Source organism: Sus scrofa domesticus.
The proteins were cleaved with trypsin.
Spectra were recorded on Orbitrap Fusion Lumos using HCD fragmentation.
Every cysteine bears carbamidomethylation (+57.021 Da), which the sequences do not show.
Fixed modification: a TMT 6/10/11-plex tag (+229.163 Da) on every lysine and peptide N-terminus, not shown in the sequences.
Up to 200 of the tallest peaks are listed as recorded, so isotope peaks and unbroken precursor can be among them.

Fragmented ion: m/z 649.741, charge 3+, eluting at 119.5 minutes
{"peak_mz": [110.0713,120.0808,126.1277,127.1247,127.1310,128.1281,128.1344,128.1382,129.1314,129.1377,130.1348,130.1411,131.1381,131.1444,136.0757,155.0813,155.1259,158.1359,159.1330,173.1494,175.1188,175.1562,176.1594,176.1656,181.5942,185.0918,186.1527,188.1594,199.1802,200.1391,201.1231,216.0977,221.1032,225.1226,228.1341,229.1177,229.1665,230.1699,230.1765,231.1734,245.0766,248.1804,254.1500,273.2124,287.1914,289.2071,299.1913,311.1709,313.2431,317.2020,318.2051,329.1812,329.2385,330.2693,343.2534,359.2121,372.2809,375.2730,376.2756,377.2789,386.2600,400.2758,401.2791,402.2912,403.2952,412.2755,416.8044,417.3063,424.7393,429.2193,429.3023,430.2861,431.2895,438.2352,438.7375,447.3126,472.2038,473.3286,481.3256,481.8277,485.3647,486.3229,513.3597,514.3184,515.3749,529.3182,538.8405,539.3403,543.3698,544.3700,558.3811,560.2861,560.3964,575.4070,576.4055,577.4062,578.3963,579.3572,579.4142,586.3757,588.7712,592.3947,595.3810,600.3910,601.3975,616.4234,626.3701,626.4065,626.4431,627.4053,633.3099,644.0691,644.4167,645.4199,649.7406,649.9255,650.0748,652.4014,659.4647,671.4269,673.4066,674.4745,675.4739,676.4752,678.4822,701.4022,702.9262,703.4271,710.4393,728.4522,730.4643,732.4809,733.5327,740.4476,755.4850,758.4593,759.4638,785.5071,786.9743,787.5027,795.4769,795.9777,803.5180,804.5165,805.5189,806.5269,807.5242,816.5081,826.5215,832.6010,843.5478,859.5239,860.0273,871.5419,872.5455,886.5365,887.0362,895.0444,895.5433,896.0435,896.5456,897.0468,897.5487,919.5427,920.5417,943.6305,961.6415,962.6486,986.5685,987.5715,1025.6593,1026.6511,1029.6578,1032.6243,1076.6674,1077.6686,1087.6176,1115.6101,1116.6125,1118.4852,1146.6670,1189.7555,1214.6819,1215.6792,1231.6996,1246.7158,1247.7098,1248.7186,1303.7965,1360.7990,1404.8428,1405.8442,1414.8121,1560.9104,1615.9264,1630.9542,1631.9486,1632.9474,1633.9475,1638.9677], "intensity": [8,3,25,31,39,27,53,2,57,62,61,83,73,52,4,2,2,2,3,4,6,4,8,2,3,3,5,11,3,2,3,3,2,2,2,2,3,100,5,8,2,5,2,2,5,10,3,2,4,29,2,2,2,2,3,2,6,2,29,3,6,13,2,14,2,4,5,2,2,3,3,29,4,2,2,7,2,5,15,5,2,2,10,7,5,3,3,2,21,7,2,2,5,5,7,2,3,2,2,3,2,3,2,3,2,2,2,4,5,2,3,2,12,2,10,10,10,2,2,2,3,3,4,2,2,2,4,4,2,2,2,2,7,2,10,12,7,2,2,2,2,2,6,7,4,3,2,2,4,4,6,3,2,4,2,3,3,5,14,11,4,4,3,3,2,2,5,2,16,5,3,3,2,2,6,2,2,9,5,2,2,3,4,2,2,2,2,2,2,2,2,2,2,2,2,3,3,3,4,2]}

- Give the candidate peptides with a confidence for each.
  SLLTNLDEVKK - 0.99

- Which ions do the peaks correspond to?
  126.1277 -> reporter; 127.1247 -> reporter; 127.1310 -> reporter; 128.1281 -> reporter; 128.1344 -> reporter; 128.1382 -> reporter; 129.1314 -> reporter; 129.1377 -> reporter; 130.1348 -> reporter; 130.1411 -> reporter; 131.1381 -> reporter; 131.1444 -> reporter; 230.1699 -> intact tag; 231.1734 -> intact tag M+1; 289.2071 -> a1; 311.1709 -> internal LTN-H2O; 317.2020 -> b1; 318.2051 -> b1 M+1; 329.1812 -> internal LTN; 376.2756 -> y1; 377.2789 -> y1 M+1; 402.2912 -> a2; 403.2952 -> a2 M+1; 412.2755 -> b2-H2O; 416.8044 -> y3^2; 417.3063 -> y3^2 M+1; 430.2861 -> b2; 431.2895 -> b2 M+1; 472.2038 -> internal NLDE; 481.3256 -> y4^2; 481.8277 -> y4^2 M+1; 515.3749 -> a3; 538.8405 -> y5^2; 539.3403 -> y5^2 M+1; 543.3698 -> b3; 544.3700 -> b3 M+1; 586.3757 -> y6-H2O^2; 595.3810 -> y6^2; 616.4234 -> a4; 626.4065 -> b4-H2O; 627.4053 -> b4-H2O M+1; 644.0691 -> precursor-NH3^3; 644.4167 -> b4; 645.4199 -> b4 M+1; 649.7406 -> precursor^3; 650.0748 -> precursor^3 M+1; 652.4014 -> y7^2; 701.4022 -> internal DEVK; 702.9262 -> y8^2; 703.4271 -> y8^2 M+1; 730.4643 -> a5; 733.5327 -> y2; 740.4476 -> b5-H2O; 758.4593 -> b5; 759.4638 -> b5 M+1; 832.6010 -> y3; 843.5478 -> a6; 871.5419 -> b6; 872.5455 -> b6 M+1; 943.6305 -> y4-H2O; 961.6415 -> y4; 962.6486 -> y4 M+1; 986.5685 -> b7; 987.5715 -> b7 M+1; 1076.6674 -> y5; 1077.6686 -> y5 M+1; 1087.6176 -> a8; 1115.6101 -> b8; 1116.6125 -> b8 M+1; 1189.7555 -> y6; 1214.6819 -> b9; 1215.6792 -> b9 M+1; 1303.7965 -> y7; 1404.8428 -> y8; 1405.8442 -> y8 M+1

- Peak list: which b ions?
  b1, b2, b3, b4, b5, b6, b7, b8 and b9.

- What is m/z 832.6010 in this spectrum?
  mz=832.6010; ion=y3; description=the last 3 residues (VKK), charge 1+

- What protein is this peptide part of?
  Programmed cell death 6-interacting protein (PDCD6IP, A0A8D0Q6H0), residues 559 to 569; number of other genes with the same peptide: 3.